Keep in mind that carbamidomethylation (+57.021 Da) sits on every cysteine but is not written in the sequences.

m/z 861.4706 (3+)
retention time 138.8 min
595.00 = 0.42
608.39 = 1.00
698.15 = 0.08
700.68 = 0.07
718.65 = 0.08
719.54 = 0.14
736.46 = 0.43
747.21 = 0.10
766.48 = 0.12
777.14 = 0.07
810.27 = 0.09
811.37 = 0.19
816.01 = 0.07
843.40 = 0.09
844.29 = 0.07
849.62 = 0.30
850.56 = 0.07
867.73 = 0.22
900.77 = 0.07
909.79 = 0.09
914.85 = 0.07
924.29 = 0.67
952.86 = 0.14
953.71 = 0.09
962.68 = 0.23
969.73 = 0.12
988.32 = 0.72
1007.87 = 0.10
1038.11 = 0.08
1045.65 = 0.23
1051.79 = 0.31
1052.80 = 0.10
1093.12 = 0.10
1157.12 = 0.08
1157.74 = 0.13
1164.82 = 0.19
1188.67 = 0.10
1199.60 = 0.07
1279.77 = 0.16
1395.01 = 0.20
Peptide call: AAIFDAHLLVLDDPELIQPIQDK[+8.0142]
Chance of being right: 99%
Precursor error: +0.6 ppm | Observed mass: 2581.390 Da | Order taken from the database: A1-L9, P14-E15, P19-I20, D22-K23
Fragment ions:
* 595.00 = y10++
* 608.39 = y5+
* 698.15 = b13++
* 718.65 = y6-H2O+
* 719.54 = y6-NH3+
* 736.46 = y6+
* 766.48 = y13++
* 811.37 = b15++
* 816.01 = y14++
* 849.62 = y7+
* 850.56 = y7+ iso1
* 867.73 = b16++
* 924.29 = b17++
* 952.86 = b9+
* 953.71 = b9+ iso1
* 962.68 = y8+
* 988.32 = b18++
* 1051.79 = b10+
* 1052.80 = b10+ iso1
* 1093.12 = b20++
* 1157.12 = b21++
* 1164.82 = b11+
* 1188.67 = y10+
* 1279.77 = b12+
* 1395.01 = b13+

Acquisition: Organism: Staphylococcus aureus subsp. aureus str. Newman. The protein sample was treated with trypsin for digestion. The fragmentation method was CID. Fragments were measured at unit resolution, so match them within 0.5 m/z.